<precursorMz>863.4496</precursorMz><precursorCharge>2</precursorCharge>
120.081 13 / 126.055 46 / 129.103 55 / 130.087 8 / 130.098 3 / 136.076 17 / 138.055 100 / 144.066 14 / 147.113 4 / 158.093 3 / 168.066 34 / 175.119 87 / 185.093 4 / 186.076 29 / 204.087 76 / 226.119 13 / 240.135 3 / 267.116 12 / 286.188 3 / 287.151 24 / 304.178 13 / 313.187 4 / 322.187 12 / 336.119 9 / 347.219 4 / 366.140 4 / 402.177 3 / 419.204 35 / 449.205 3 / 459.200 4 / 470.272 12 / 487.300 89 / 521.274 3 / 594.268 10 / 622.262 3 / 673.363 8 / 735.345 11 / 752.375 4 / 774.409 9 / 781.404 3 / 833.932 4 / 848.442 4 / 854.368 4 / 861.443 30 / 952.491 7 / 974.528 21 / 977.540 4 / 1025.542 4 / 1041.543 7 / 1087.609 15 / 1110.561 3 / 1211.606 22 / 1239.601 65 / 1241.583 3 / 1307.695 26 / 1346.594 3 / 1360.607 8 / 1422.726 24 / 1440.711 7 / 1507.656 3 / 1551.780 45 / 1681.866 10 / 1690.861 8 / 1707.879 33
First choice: FRDGYLISTGEPSKR
Confidence in the match: 99%
Mods: none
Precursor error: +0.0 ppm
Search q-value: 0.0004
From protein: 40S ribosomal protein S3 (PF3D7_1465900, Q8IKH8)
Location: 153-167
Protein's organism: Plasmodium falciparum
Order not shown by the fragments: F1-R2, G4-Y5, P12-K14
Assigned peaks:
mz,ion
487.300,y(4)
175.119,y(1)
1239.601,b(11)
1551.780,b(14)
419.204,b(3)
861.443,y(8)
1307.695,y(12)
287.151,b(2)-17
1422.726,y(13)
1211.606,a(11)
974.528,y(9)
136.076,imm. Y
1087.609,y(10)
120.081,imm. F
304.178,b(2)
470.272,y(4)-17
735.345,b(6)-17
774.409,y(7)
336.119,internal DGY
673.363,y(6)
952.491,b(8)
313.187,internal PSK
752.375,b(6)
185.093,internal PS
459.200,b(4)-17
158.093,y(1)-17
622.262,b(5)-17
449.205,internal DGYL
1110.561,b(10)
402.177,b(3)-17
286.188,y(2)-17
781.404,y(14)-17^2

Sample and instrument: The biological material was derived from Plasmodium falciparum 3D7. The study asks whether Plasmodium falciparum has a Mediator complex. It identifies interaction partners of the conserved Mediator subunit PfMed31 by co-immunoprecipitation of HA-tagged PfMed31 from parasites, followed by mass spectrometry. Only one pull-down run is deposited. Sample details: strain: 3D7; genotype: PfMed31 HA-tagged; treatment: bait: PfMed31-HA. The proteins had been digested by trypsin. Tandem mass spectra were obtained on Q Exactive.